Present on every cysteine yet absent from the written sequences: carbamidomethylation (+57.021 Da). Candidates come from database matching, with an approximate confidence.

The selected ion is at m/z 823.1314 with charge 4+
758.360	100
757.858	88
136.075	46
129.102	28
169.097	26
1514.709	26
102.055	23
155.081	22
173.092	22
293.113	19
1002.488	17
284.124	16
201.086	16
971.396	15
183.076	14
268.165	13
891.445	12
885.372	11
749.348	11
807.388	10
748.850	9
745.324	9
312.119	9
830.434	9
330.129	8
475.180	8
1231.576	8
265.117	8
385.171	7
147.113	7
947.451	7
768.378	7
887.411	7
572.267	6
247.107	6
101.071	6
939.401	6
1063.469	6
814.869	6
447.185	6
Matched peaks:
- 147.113: y1
- 830.434: y7
- 1002.488: y9
- 1514.709: y14
- 757.858: y14 2+
- 807.388: y15 2+
- 891.445: y17 2+
- 201.086: b2
- 330.129: b3
- 129.102: y1-H2O
- 748.850: y14-H2O 2+
- 749.348: y14-NH3 2+
- 183.076: b2-H2O
- 312.119: b3-H2O
- 475.180: b4-H2O
- 102.055: a1
- 173.092: a2
- 155.081: int. PG
- 169.097: int. PA
- 265.117: int. EY-CO
- 268.165: int. PAV
- 284.124: int. PGE
- 293.113: int. EY
- 385.171: int. PGET
- 101.071: imm Q
- 136.075: imm Y
- 758.360: y14 2+ M+1
Peptide candidates: {"EAEYEESVAKEDQPAVPGETQGDSYFTGKK": "90%"}
Chemical formula: C142H213N35O55
Calculated monoisotopic mass: 3288.4946 Da
Explained intensity: 85%
Bond coverage: 8 of 29
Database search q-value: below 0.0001
Order not fixed by the main ion series: E1-A2, Y4-Q13, P14-A15, P17-Q21, G22-D23, S24-K29

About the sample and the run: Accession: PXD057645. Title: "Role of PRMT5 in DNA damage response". The sample material stems from Homo sapiens. Conditions of this sample: treatment: untreated. Protein digestion was performed with trypsin. Instrument = Orbitrap Exploris 240; fragmentation = HCD.